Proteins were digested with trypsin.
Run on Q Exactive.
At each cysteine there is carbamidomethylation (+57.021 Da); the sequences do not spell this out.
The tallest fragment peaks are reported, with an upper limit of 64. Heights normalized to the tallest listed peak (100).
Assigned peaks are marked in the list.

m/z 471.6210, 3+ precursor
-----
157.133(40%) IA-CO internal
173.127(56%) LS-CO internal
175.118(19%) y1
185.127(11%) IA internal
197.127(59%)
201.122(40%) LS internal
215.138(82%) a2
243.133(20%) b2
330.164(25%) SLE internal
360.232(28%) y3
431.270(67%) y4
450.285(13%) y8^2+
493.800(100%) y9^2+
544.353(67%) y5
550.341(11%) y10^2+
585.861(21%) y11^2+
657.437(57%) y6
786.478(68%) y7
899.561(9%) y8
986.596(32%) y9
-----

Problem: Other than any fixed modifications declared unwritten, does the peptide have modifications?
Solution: No, none.

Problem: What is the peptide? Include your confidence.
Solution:
1. EIALSLELLAGKR, 99%

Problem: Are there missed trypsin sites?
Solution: 1 missed: after K12.

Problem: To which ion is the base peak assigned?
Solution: The annotation at m/z 493.800 is y9^2+, which stands for the last 9 residues (SLELLAGKR), charge 2+.

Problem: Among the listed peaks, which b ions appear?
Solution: b2.